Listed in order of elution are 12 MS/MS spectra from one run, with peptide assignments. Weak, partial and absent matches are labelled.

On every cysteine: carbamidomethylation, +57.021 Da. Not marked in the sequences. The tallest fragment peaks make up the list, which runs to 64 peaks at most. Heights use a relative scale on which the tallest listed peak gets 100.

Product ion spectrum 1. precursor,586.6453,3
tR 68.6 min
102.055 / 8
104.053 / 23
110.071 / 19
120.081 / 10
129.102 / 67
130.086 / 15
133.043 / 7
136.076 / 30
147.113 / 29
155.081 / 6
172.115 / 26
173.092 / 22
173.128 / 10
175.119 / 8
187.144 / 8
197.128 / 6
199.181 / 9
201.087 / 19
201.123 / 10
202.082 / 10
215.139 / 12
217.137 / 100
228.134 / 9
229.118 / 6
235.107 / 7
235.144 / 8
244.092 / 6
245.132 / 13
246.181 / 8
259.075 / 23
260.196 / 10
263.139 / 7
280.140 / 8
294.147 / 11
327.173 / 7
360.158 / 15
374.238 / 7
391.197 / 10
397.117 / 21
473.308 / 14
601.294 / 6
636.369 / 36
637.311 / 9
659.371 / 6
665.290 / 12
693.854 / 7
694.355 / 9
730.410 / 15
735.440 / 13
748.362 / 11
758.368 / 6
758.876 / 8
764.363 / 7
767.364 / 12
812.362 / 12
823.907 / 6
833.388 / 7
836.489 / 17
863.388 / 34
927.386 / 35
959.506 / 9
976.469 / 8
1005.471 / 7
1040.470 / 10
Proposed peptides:
* LKELGYDAHAVNEGLK with an M+1 precursor, highly likely, 90%
Annotation:
102.055,Imm-E
110.071,Imm-H
129.102,y1-18
130.086,y1-17
136.076,Imm-Y
147.113,y1
260.196,y2
637.311,y12(2+)
659.371,y6
693.854,y13(2+)
694.355,y13(2+) iso1
730.410,y7
758.368,y14(2+)
758.876,y14(2+) iso1

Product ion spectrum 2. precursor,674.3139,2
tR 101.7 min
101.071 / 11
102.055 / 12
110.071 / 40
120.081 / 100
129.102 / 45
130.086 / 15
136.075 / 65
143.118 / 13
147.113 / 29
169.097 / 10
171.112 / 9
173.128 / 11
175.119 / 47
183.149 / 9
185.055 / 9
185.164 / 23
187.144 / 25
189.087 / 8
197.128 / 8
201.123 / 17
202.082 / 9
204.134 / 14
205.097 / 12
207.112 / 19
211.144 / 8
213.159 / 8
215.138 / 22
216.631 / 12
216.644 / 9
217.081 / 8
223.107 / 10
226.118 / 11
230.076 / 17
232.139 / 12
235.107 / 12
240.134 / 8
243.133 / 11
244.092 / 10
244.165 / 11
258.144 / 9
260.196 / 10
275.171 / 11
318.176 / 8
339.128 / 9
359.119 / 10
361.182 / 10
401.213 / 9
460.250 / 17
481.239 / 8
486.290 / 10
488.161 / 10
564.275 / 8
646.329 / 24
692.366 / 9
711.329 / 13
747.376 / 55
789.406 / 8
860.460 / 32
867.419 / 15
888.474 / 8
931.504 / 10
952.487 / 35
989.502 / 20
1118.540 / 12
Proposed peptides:
* NN[Deamidated]EEITWVEGR, more likely than not, 70%
* N[Deamidated]NEEITWVEGR, less likely, 30%
Positional isomers that this scan does not fully resolve.
Annotation (top candidate):
102.055,Imm-E
175.119,y1
202.082,a2
230.076,b2
232.139,y2
359.119,b3
361.182,y3
460.250,y4
488.161,b4
646.329,y5
747.376,y6
860.460,y7
989.502,y8
1118.540,y9

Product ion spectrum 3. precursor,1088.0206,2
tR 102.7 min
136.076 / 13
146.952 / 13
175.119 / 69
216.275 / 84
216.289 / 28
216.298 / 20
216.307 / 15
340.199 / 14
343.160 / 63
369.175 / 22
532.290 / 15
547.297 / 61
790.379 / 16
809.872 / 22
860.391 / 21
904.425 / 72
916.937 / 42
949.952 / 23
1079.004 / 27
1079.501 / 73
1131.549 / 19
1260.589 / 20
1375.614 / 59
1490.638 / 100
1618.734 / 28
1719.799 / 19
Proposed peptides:
* GGLDLTKDDENINS[Formyl]QPFQR, highly likely, 90%
Annotation:
175.119,y1
343.160,b4
547.297,y4
790.379,y6
809.872,y13(2+)
860.391,y14(2+)
904.425,y7
916.937,y15(2+)
1079.004,precursor-18(2+)
1079.501,precursor-17(2+)
1131.549,y9
1260.589,y10
1375.614,y11
1490.638,y12
1618.734,y13
1719.799,y14

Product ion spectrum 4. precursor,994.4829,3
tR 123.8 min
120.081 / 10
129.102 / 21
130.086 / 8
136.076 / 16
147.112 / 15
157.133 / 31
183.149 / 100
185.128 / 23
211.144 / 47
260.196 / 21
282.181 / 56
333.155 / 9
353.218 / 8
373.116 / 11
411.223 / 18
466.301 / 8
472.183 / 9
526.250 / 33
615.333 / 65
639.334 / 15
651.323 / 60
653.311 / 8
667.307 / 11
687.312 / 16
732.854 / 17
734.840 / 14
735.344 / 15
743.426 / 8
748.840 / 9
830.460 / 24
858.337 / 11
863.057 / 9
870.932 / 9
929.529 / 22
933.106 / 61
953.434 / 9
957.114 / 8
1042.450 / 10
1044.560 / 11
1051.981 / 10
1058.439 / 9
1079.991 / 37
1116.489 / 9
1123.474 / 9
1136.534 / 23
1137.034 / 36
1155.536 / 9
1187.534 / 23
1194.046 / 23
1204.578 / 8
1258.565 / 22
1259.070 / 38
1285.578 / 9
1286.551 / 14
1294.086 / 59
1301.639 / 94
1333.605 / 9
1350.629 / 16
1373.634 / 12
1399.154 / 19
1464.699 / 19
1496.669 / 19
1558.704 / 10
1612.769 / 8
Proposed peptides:
* LAPIAEDLGCADRLYPCDVSKPEEIK with a sodium ion in place of a proton (+21.982 Da); the site is not settled, highly likely, 90%
Annotation:
129.102,y1-18
130.086,y1-17
136.076,Imm-Y
147.112,y1
157.133,a2
183.149,internal PI-28
185.128,b2
211.144,internal PI
260.196,y2
282.181,b3
353.218,internal APIA
373.116,internal PCD
411.223,internal PIAE
466.301,b5
472.183,internal PCDV
526.250,internal PIAED
615.333,y5
639.334,internal PIAEDL
651.323,y11(2+)
687.312,internal PCDVSK
732.854,y12(2+)
743.426,y6
830.460,y7
929.529,y8
933.106,y24(3+)
1044.560,y9
1079.991,y18(2+)
1136.534,y19(2+)
1137.034,y19(2+) iso1
1194.046,y20(2+)
1204.578,y10
1258.565,y21(2+)
1259.070,y21(2+) iso1
1285.578,y22-17(2+)
1294.086,y22(2+)
1301.639,y11
1350.629,y23(2+)
1399.154,y24(2+)
1464.699,y12

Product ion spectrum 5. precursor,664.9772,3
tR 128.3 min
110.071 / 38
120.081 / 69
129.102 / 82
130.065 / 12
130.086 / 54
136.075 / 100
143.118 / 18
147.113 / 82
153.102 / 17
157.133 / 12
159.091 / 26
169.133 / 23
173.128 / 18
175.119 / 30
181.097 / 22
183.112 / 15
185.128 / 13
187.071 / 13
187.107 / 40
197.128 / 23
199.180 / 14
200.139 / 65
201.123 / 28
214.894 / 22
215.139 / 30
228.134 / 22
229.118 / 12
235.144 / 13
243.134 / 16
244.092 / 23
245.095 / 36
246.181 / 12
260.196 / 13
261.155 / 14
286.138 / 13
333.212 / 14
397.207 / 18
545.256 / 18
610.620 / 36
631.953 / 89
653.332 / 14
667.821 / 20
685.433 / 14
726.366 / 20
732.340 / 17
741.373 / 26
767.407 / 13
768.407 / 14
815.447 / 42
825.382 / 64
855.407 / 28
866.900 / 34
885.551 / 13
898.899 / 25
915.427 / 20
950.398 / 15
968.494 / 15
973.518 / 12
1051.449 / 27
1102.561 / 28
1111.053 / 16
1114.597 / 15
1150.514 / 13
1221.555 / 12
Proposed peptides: unidentified

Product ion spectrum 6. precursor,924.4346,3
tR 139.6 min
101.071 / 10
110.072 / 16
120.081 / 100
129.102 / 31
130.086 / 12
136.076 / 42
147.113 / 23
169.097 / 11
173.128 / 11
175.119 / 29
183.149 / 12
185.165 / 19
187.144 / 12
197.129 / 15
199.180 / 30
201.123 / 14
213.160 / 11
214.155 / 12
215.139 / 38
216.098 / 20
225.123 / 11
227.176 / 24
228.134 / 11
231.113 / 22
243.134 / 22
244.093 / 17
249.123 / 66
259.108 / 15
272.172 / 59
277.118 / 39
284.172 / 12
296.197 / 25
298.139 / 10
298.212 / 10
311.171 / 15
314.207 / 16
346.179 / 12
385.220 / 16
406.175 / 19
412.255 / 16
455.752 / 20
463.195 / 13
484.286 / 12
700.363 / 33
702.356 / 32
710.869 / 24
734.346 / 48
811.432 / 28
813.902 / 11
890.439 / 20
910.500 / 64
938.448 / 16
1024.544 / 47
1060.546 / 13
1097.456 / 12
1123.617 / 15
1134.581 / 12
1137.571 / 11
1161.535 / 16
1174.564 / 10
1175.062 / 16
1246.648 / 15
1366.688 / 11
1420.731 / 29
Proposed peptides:
* EFFGSSQLSQFM[Oxidation]DQVNPLSEVTHK, almost certain, 99%
Annotation:
101.071,Imm-Q
110.072,Imm-H
120.081,Imm-F
129.102,y1-18
130.086,y1-17
147.113,y1
249.123,a2
259.108,b2-18
277.118,b2
284.172,y2
311.171,internal VNP
385.220,y3
406.175,b3-18
455.752,y8(2+)
463.195,b4-18
484.286,y4
700.363,y6
910.500,y8
938.448,y16(2+)
1024.544,y9
1123.617,y10
1174.564,y21(2+)
1175.062,y21(2+) iso1
1366.688,y12

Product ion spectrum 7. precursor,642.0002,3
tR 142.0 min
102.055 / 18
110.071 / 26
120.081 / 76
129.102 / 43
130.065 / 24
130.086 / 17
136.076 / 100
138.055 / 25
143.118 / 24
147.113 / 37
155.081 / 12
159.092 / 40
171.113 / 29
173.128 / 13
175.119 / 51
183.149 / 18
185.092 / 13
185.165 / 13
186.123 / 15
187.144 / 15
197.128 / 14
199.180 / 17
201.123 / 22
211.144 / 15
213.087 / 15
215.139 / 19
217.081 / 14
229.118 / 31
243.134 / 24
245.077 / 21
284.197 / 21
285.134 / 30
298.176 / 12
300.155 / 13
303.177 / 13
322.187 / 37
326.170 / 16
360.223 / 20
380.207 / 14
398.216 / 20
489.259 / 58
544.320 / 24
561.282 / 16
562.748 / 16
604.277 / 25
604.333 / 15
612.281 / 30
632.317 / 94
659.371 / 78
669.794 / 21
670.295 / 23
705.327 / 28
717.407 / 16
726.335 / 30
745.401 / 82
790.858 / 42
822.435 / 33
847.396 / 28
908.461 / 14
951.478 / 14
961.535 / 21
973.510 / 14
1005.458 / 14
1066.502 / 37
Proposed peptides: no reliable match

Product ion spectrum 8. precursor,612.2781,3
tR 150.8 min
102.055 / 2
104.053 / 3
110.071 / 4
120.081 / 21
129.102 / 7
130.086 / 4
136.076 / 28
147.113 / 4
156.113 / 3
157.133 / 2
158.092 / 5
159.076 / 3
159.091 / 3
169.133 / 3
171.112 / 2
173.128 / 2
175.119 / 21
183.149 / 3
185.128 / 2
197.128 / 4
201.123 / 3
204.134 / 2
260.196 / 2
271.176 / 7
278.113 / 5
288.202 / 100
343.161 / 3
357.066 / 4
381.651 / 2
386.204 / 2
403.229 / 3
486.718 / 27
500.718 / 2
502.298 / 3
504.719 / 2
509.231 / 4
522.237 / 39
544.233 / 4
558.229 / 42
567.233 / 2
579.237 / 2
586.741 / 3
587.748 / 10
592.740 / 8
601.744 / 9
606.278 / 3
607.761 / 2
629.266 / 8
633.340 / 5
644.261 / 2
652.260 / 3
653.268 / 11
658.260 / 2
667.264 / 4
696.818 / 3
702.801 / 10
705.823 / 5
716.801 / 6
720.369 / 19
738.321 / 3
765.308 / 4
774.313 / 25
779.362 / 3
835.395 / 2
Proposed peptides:
* GGYFPVMPIDSMVDLR + a calcium ion in place of two protons (+37.947 Da) (site open), highly likely, 90%
Annotation:
104.053,Imm-M
120.081,Imm-F
136.076,Imm-Y
158.092,y1-17
169.133,internal PV-28
175.119,y1
197.128,internal PV
271.176,y2-17
278.113,b3
288.202,y2
386.204,y3-17
403.229,y3
502.298,y4
522.237,b5
606.278,precursor-18(3+)
607.761,y10(2+)
633.340,y5
696.818,y12-18(2+)
705.823,y12(2+)
720.369,y6
779.362,y13(2+)

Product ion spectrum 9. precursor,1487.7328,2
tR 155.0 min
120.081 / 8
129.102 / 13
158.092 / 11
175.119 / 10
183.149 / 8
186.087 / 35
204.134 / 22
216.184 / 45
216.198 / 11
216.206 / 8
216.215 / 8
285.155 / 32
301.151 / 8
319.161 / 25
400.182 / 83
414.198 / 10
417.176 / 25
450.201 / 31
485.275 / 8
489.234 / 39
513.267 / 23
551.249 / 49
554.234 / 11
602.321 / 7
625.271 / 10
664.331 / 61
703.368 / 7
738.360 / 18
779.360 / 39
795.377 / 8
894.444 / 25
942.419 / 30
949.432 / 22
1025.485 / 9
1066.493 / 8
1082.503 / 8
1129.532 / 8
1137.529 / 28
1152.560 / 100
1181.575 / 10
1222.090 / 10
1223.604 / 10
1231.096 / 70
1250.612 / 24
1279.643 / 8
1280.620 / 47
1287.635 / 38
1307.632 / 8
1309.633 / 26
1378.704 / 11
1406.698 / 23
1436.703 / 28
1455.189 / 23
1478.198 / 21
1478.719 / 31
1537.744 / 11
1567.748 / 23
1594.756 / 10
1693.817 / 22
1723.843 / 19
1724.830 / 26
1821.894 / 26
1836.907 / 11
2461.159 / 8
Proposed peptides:
* NAVDIPGFDHALGVMGVGAPLYDLTMDGK with an M+1 precursor, almost certain, 99%
Annotation:
120.081,Imm-F
129.102,y1-18
158.092,a2
186.087,b2
204.134,y2
285.155,b3
301.151,y3-18
319.161,y3
400.182,b4
417.176,internal PGFD
450.201,y4
485.275,a5
489.234,internal PLYD
513.267,b5
551.249,y5
554.234,internal PGFDH
602.321,internal PLYDL
625.271,internal PGFDHA
664.331,y6
703.368,internal PLYDLT
779.360,y7
942.419,y8
1066.493,b10
1137.529,b11
1152.560,y10
1222.090,y24-18(2+)
1223.604,y11
1231.096,y24(2+)
1250.612,b12
1279.643,a13
1280.620,y12
1287.635,y25(2+)
1307.632,b13
1378.704,a14
1406.698,b14
1436.703,y14
1478.719,precursor-17(2+)
1537.744,b15
1567.748,y15
1594.756,b16
1693.817,b17
1723.843,y17
1821.894,b19
1836.907,y18

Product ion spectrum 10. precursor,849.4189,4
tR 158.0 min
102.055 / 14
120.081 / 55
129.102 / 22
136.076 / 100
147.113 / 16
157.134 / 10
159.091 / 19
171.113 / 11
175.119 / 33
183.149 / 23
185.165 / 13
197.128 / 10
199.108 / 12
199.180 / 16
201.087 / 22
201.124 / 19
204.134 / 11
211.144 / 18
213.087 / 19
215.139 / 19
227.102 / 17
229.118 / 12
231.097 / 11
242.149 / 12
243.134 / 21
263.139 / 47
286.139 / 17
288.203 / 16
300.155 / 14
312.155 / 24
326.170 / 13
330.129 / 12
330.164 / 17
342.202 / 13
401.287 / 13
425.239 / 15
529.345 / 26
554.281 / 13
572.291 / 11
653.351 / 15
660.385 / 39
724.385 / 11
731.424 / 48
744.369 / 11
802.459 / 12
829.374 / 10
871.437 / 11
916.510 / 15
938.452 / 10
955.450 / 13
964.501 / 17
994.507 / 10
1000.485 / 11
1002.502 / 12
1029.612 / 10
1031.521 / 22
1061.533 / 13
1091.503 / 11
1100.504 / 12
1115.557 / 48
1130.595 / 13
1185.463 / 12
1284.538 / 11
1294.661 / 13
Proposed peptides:
* ETVIEVAEEYPEVELTHMYVDNAAMQLIR with an M+2 precursor, almost certain, 99%
Annotation:
102.055,a1
136.076,Imm-Y
171.113,internal VA
175.119,y1
197.128,internal LT-18
199.108,internal PE-28
201.087,internal AE
201.124,internal TV
213.087,b2-18
215.139,internal LT
227.102,internal PE
229.118,internal EV
231.097,b2
242.149,internal QL
243.134,internal IE
263.139,internal YV
288.203,y2
300.155,internal EVA
312.155,b3-18
326.170,internal PEV
330.129,internal AEE
330.164,b3
342.202,internal VIE
401.287,y3
425.239,b4-18
529.345,y4
554.281,b5-18
572.291,b5
653.351,b6-18
660.385,y5
724.385,b7-18
731.424,y6
802.459,y7
871.437,b8
916.510,y8
1000.485,b9
1002.502,y17(2+)
1031.521,y9
1115.557,y19(2+)
1130.595,y10

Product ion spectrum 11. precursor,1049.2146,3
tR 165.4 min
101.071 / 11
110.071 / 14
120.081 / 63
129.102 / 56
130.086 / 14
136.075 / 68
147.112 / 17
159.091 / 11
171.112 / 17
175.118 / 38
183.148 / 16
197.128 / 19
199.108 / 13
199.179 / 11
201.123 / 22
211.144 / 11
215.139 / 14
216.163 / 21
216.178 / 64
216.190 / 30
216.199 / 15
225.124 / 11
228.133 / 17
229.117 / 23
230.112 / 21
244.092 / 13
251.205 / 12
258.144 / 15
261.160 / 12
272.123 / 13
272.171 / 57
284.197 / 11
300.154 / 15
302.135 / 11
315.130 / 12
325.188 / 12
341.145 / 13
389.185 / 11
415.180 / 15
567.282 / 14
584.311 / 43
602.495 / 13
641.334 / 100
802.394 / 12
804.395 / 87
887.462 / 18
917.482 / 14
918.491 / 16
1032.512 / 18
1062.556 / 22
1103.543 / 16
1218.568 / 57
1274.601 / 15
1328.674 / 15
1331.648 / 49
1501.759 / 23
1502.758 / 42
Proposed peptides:
* STTSVNLALALAADGASVGLLDADIYGPSQPR with an M+2 precursor, highly likely, 90%
Annotation:
101.071,Imm-Q
136.075,Imm-Y
171.112,internal GL
175.118,y1
201.123,internal LD-28
228.133,internal NL
229.117,internal LD
244.092,internal ADG
258.144,internal ASV
272.123,b3-18
272.171,y2
284.197,internal GLL
300.154,internal LDA
315.130,internal AADG
415.180,internal LDAD
567.282,y5-17
584.311,y5
641.334,y6
804.395,y7
917.482,y8
918.491,y8 iso1
1032.512,y9
1103.543,y10
1218.568,y11
1331.648,y12
1501.759,y14
1502.758,y14 iso1

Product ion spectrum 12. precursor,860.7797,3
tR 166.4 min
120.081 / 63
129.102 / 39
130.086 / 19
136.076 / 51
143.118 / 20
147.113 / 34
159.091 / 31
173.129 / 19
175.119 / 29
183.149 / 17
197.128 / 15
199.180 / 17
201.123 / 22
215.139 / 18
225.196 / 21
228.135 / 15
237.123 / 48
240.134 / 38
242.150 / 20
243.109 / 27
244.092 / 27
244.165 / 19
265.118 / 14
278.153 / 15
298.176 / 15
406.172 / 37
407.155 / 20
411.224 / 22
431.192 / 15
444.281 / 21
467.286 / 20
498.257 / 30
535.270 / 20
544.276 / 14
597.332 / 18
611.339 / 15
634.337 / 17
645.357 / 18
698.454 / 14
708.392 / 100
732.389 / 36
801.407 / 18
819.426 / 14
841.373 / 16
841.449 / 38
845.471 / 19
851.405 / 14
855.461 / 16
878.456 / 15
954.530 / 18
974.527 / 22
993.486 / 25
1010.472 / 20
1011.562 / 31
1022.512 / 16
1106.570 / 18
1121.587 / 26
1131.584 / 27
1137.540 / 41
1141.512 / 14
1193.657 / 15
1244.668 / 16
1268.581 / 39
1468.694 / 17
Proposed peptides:
* NKYVPVGPM[Oxidation]DIDLFELSLDEIR with an M+1 precursor, more likely than not, 70%
Annotation:
120.081,Imm-F
136.076,Imm-Y
175.119,y1
645.357,y5
732.389,y6
845.471,y7
855.461,b8
974.527,y8
1121.587,y9
1137.540,b20-18(2+)

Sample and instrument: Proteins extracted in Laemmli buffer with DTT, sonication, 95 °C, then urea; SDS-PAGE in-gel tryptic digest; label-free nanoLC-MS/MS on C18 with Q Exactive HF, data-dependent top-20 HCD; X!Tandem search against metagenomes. Sample details: organism: microbial mat metagenome (Epsilon- and Gammaproteobacteria); material: filamentous microbial biofilm; setting: shallow-water marine gas vent, about 3 m depth; extract: total protein, Laemmli buffer and urea, in-gel trypsin digest; method: label-free nanoLC-MS/MS, C18, Q Exactive HF, data-dependent acquisition. The peptides come from proteins digested with trypsin.